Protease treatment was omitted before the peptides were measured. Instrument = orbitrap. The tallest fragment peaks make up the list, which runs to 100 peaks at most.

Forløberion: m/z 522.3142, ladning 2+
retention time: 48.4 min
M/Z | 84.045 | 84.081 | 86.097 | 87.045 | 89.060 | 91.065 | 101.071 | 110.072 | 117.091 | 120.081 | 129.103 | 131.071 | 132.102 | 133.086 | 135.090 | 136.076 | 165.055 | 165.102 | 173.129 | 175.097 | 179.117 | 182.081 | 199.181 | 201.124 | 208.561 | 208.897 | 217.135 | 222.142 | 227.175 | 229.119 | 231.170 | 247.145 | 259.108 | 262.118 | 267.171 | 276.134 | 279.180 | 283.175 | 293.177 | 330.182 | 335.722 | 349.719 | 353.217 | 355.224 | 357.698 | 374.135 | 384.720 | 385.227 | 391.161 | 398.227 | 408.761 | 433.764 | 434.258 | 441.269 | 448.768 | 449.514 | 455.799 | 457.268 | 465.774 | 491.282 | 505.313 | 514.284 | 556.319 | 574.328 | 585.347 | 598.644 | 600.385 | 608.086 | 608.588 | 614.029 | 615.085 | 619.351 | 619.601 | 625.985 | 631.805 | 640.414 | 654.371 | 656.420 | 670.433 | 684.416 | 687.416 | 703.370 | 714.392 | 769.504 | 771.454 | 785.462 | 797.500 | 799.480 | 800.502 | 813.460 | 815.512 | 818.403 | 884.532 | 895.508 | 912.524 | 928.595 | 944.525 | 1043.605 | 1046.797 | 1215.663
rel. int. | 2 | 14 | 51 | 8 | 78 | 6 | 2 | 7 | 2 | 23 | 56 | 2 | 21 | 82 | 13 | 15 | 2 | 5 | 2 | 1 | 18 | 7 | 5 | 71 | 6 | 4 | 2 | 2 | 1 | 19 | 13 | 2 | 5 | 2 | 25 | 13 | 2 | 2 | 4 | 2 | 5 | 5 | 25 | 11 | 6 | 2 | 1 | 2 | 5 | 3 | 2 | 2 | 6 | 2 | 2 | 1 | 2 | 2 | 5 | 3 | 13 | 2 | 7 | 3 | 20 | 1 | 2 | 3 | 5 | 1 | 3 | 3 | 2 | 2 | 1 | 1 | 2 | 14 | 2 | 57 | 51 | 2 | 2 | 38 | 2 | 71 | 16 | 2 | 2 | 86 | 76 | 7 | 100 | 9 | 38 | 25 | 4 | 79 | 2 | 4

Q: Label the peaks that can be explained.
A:
884.532 → a8
813.460 → b7
815.512 → y7
201.124 → a2
785.462 → a7
687.416 → y6
86.097 → immonium L/I
912.524 → b8
928.595 → y8
132.102 → y1
229.119 → b2
797.500 → y7-H2O
84.081 → immonium K-NH3
231.170 → y2
895.508 → b8-NH3
357.698 → b6(2+)
398.227 → b7-H2O(2+)
455.799 → y8-H2O(2+)
600.385 → y5
714.392 → b6

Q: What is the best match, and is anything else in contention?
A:
1) DLKSRNVVI, probability 0.99